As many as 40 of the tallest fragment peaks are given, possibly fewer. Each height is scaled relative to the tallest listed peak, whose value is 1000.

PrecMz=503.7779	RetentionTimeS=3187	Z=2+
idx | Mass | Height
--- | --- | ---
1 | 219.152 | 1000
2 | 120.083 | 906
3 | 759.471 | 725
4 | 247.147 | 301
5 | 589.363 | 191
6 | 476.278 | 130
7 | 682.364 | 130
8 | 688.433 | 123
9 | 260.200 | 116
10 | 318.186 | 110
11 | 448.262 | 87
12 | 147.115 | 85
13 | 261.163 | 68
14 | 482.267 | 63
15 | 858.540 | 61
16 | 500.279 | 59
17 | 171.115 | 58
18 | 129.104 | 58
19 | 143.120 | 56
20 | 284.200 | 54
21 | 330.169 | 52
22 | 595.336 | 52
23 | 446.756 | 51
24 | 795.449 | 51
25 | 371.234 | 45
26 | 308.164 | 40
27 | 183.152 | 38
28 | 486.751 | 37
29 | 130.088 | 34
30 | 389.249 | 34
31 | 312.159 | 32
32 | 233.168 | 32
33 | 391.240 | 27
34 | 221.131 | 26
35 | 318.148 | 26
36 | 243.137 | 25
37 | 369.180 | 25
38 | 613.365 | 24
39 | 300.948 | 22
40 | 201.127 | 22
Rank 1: NPLSFGPFK, 99%
PTMs: none
Monoisotopic mass: 1005.5284 Da
Backbone bonds with an ion: 7 of 8
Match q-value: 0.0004
Measured neutral mass: 1005.541 Da
Fragment matches: y1 = 147.115; y3 = 391.240; y4 = 448.262; y5 = 595.336; y6 = 682.364; y7 = 795.449; y8^2 = 446.756; y1-H2O = 129.104; y1-NH3 = 130.088; b3-NH3 = 308.164; Imm-F = 120.083
Probably co-isolated: FVAVLSELK, charge 2, m/z 503.31; its peaks: b2 = 247.147; y2 = 260.200; b3 = 318.186; y4 = 476.278; y5 = 589.363; y6 = 688.433; y7 = 759.471; y8 = 858.540

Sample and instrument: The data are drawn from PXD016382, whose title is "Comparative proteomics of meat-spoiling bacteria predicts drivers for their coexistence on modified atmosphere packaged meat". Sample details: material: bacterial cells; medium: meat simulation medium; time: exponential growth phase. Digest: trypsin. The spectra come from Q Exactive HF-X, and fragmentation was by HCD.